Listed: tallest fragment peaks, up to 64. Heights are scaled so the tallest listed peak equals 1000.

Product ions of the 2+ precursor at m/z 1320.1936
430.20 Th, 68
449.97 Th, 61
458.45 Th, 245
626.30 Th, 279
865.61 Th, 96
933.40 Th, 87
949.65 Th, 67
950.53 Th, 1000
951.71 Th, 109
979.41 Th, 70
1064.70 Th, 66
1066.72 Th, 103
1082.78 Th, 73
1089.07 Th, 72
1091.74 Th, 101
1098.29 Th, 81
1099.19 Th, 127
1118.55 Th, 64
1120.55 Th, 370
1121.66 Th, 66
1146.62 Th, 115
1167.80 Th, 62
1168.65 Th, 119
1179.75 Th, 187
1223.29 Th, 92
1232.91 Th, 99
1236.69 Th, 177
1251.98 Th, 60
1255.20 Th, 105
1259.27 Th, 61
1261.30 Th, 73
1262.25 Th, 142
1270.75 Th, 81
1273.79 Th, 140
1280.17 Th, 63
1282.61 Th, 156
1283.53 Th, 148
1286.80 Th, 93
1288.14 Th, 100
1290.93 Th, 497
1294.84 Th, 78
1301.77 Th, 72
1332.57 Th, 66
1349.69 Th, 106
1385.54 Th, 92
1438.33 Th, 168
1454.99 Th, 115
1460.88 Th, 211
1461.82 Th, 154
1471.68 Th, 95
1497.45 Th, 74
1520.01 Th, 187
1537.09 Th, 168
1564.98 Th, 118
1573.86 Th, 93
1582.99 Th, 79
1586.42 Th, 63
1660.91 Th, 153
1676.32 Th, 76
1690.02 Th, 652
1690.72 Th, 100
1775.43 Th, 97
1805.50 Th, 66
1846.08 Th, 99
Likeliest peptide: [TMT6plex]-VEPAPAANSLGLGLK[Acetyl]PGQSMMGSR
P(correct): 0.99
PTMs: a TMT 6/10/11-plex tag on the N-terminus and acetylation on K15
Chemical formula: C110[13C]4H192N31[15N]O35S2
Calculated mass: 2638.3774 Da
Mass error: -1.8 ppm
Bond coverage: 11 of 23
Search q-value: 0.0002
Protein's organism: Homo sapiens
Explained peaks: 950.53 -> y9 | 1690.02 -> b15 | 1290.93 -> y12 | 1120.55 -> y10 | 626.30 -> b4 | 458.45 -> b2 | 1460.88 -> y14 | 1520.01 -> b14 | 1179.75 -> b10 | 1236.69 -> b11 | 1461.82 -> y14 isotope | 1660.91 -> y16 | 951.71 -> y9 isotope | 1349.69 -> b12 | 1066.72 -> b9 | 1091.74 -> y22++ | 1846.08 -> y18 | 865.61 -> b7 | 1573.86 -> y15 | 933.40 -> y9-NH3 | 1082.78 -> y22-H2O++ | 979.41 -> b8 | 430.20 -> a2 | 1121.66 -> y10 isotope

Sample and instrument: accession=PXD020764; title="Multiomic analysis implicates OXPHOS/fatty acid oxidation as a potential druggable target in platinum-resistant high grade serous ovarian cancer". The origin of the sample is Homo sapiens. Cell lysates digested, acetyl-lysine peptides enriched with an antibody, TMT-10plex labelled with a pooled bridge channel, analysed by LC-MS/MS on an Orbitrap Fusion. The sample: material: cells; health: high grade serous ovarian cancer; extract: acetyl-lysine peptide enrichment (acetylome); multiplexed conditions: cell line pairs (platinum-sensitive and resistant), carboplatin 8 h, 24 h or vehicle, plus bridge channel. The peptides come from proteins digested with trypsin. The mass spectrometer used was Orbitrap Fusion, with CID as the fragmentation method. MS2 resolution: low (0.5 m/z tolerance).